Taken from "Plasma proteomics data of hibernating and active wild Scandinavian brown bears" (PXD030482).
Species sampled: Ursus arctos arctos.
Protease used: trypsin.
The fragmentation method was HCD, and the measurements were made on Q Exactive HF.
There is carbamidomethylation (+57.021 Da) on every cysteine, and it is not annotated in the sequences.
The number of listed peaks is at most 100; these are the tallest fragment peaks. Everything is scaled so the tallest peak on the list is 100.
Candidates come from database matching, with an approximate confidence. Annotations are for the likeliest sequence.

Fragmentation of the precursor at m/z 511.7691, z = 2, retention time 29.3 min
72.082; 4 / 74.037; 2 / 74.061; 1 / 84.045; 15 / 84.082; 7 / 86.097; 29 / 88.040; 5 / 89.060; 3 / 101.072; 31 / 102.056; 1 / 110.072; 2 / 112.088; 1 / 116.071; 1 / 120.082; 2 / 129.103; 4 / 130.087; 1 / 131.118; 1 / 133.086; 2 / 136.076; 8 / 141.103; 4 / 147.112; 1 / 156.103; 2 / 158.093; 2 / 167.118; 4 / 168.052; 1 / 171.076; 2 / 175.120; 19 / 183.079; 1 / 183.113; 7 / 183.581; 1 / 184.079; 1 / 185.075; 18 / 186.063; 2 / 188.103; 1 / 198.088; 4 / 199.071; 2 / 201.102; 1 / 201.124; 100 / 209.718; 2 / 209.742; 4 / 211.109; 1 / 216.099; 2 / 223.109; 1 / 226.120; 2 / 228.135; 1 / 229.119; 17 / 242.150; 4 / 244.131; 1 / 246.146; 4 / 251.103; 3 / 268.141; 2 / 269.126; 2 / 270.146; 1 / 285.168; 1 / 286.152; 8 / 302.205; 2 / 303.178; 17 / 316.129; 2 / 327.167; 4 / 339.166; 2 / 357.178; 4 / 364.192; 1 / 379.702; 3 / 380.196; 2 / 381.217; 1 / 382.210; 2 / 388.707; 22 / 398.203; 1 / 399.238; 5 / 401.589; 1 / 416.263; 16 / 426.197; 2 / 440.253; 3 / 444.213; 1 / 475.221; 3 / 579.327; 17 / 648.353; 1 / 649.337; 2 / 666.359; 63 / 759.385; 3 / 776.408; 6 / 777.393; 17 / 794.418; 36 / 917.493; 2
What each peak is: immonium Q-NH3 84.045, immonium L/I 86.097, a1 88.040, immonium Q 101.072, immonium R-NH3 112.088, immonium Y 136.076, y1-NH3 158.093, y1 175.120, QS-CO internal 188.103, QS-H2O internal 198.088, a2 201.124, b2-H2O 211.109, QS internal 216.099, SY-CO internal 223.109, b2 229.119, LQ internal 242.150, SY internal 251.103, y2-H2O 285.168, y2-NH3 286.152, y2 303.178, b3-H2O 339.166, b3 357.178, y6-H2O++ 388.707, y3-NH3 399.238, y3 416.263, b4-H2O 426.197, b4 444.213, y4 579.327, y5-H2O 648.353, y5-NH3 649.337, y5 666.359, y6-H2O 776.408, y6-NH3 777.393, y6 794.418
Plausible peptides:
1. DLQSYLQR: 99%
Elemental formula: C44H71N13O15
Calculated mass: 1021.5193 Da
Share of listed intensity explained: 79%
Backbone bonds with an ion: 6 of 7
Precursor neutral mass: 1021.524 Da
Residues the ladder does not order: D1-L2